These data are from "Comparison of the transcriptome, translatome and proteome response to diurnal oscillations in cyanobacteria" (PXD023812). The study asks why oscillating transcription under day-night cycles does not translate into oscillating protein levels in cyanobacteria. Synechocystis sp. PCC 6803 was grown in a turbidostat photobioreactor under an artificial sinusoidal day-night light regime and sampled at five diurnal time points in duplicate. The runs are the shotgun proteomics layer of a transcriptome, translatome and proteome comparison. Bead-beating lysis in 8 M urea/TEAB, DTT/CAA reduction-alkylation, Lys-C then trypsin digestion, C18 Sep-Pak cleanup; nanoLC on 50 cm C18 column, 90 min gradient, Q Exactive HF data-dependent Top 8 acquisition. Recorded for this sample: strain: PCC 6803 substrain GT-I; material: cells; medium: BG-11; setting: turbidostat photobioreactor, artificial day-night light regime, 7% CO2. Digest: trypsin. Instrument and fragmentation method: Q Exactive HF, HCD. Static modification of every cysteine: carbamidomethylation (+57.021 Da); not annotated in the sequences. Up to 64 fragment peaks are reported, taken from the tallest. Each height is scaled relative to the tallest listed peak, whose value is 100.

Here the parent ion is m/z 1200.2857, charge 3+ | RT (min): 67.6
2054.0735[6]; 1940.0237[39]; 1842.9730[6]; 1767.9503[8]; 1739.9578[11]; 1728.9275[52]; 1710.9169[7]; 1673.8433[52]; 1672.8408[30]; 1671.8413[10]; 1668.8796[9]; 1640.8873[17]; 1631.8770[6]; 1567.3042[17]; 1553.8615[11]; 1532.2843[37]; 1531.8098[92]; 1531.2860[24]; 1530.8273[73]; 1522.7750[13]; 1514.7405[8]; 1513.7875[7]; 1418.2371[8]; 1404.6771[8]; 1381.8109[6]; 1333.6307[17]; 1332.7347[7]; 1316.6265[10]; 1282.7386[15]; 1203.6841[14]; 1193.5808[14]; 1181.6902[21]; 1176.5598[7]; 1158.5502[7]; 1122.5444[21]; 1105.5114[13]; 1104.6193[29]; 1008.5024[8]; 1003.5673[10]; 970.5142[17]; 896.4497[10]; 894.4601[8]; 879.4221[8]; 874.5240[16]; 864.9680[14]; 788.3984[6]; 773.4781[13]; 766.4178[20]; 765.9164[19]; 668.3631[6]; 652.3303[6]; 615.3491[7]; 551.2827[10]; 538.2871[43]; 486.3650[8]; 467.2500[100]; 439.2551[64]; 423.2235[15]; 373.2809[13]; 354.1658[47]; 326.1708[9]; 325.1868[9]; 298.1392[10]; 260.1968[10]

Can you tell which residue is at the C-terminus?
Lysine, K.

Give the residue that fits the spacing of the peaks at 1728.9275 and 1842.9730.
They sit 114.0455 apart, and that matches asparagine (N) (residue mass 114.0429).

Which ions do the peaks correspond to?
260.1968 (y2) | 373.2809 (y3) | 486.3650 (y4) | 773.4781 (y7) | 874.5240 (y8) | 1003.5673 (y9) | 1104.6193 (y10) | 1203.6841 (y11) | 1332.7347 (y12) | 1530.8273 (y14) | 765.9164 (y14++) | 1631.8770 (y15) | 1728.9275 (y16) | 864.9680 (y16++) | 1842.9730 (y17) | 1940.0237 (y18) | 970.5142 (y18++) | 2054.0735 (y19) | 1418.2371 (y26++) | 1531.2860 (y28++) | 354.1658 (b3) | 467.2500 (b4) | 538.2871 (b5) | 1513.7875 (y14-NH3) | 1710.9169 (y16-H2O) | 1522.7750 (y28-NH3++) | 326.1708 (a3) | 439.2551 (a4) | 298.1392 (int(APE)) | 325.1868 (int(PVQ)) | 423.2235 (int(PEPV)) | 551.2827 (int(PEPVQ)) | 652.3303 (int(PEPVQT)) | 668.3631 (int(PVQTLE)) | 766.4178 (y14++ M+1)

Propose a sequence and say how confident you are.
(-17.03)-QELIAPEPVQTLENNPNPTPTEVTETGTEIIIK
Confidence in the match: 99%

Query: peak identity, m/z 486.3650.
m/z 486.3650 corresponds to y4, i.e. the last 4 residues (IIIK), charge 1+.

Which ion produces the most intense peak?
It is b4 at m/z 467.2500: the first 4 residues (QELI), charge 1+.